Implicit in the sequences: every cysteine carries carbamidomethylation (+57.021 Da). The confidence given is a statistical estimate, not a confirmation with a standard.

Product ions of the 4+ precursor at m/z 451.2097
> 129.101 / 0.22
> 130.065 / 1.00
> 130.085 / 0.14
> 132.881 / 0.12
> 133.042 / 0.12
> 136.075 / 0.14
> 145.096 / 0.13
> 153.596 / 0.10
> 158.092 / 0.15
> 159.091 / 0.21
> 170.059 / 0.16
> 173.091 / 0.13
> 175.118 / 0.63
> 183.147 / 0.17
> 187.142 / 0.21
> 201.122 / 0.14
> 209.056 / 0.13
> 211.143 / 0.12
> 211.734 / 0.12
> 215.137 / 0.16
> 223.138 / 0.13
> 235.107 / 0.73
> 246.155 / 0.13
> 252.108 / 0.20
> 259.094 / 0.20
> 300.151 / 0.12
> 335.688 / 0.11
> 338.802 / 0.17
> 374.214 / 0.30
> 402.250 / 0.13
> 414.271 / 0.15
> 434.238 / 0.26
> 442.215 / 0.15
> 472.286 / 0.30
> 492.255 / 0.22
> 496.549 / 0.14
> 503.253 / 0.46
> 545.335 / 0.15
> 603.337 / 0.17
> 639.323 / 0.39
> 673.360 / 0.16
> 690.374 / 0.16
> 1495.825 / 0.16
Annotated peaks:
175.118 y1
246.155 y2
374.214 y3
503.253 y4
673.360 y6
252.108 b2
158.092 y1-NH3
159.091 imm. W
Best hit: NHSFGWAAEEAVEQAR
Confidence: probable, 90%
Modifications: none
Elemental formula: C78H112N24O26
Precursor mass error: -4.6 ppm
Intensity explained: 24%
Bonds covered: 6 of 15
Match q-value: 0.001
From protein: Cysteine desulfurase IscS (iscS, A0A0K2GIC1)
Species: Nitrospira moscoviensis
Order not shown by the fragments: N1-H2, S3-E10, A11-V12

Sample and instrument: The sample derives from Nitrospira moscoviensis. Sample conditions: run type: fraction series; strain: M-1; genome: NZ_CP011801.1; material: cells; medium: NOB mineral salts medium with nitrite; setting: membrane bioreactor, steady state; extract: soluble protein fraction, high pH reversed-phase fractionated; fraction: high pH fraction 4. Enzyme: trypsin. Acquired on Q Exactive.